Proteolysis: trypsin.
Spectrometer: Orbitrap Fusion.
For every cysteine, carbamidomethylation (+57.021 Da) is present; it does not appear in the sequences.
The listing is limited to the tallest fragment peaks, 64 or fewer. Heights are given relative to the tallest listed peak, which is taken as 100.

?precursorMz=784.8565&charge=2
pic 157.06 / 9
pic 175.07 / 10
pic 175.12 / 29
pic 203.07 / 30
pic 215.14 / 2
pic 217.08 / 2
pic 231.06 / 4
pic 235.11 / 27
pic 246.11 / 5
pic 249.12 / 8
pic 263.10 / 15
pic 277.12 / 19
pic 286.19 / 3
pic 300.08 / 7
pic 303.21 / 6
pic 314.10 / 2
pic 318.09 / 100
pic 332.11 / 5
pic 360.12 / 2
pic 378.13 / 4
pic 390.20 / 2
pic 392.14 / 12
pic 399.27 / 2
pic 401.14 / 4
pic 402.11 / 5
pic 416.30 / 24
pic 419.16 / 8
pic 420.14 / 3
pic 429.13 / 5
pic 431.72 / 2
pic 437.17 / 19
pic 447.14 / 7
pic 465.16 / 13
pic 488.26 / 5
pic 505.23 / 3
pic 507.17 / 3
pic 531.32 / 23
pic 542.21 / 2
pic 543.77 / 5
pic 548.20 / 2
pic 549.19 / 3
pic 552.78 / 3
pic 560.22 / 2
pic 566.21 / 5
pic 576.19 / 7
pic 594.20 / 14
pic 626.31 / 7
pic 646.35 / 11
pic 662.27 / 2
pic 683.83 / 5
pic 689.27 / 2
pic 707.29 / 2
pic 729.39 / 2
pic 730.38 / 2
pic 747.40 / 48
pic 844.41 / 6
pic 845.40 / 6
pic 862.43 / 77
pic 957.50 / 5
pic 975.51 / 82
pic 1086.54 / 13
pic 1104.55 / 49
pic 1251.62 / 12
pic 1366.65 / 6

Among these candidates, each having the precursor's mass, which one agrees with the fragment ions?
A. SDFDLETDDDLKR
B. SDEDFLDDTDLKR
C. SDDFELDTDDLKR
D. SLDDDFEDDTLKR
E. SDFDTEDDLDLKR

SDDFELDTDDLKR, listed as C. Matched b and y ion counts: 14 for A, 16 for B, 21 for C, 4 for D and 11 for E.

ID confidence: 99%
What each peak is: {"175.12": "y1", "303.21": "y2", "416.30": "y3", "531.32": "y4", "646.35": "y5", "747.40": "y6", "862.43": "y7", "431.72": "y7^2", "975.51": "y8", "488.26": "y8^2", "1104.55": "y9", "552.78": "y9^2", "1251.62": "y10", "626.31": "y10^2", "1366.65": "y11", "683.83": "y11^2", "203.07": "b2", "318.09": "b3", "465.16": "b4", "594.20": "b5", "707.29": "b6", "286.19": "y2-NH3", "399.27": "y3-NH3", "729.39": "y6-H2O", "844.41": "y7-H2O", "845.40": "y7-NH3", "957.50": "y8-H2O", "1086.54": "y9-H2O", "543.77": "y9-H2O^2", "300.08": "b3-H2O", "576.19": "b5-H2O", "689.27": "b6-H2O", "175.07": "a2", "437.17": "a4", "566.21": "a5", "217.08": "internal DT", "231.06": "internal DD", "235.11": "internal DF-CO", "249.12": "internal FE-CO", "263.10": "internal DF", "277.12": "internal FE", "314.10": "internal DTD-H2O", "332.11": "internal DTD", "378.13": "internal DDF", "390.20": "internal FEL", "392.14": "internal DFE", "505.23": "internal DFEL", "507.17": "internal DDFE"}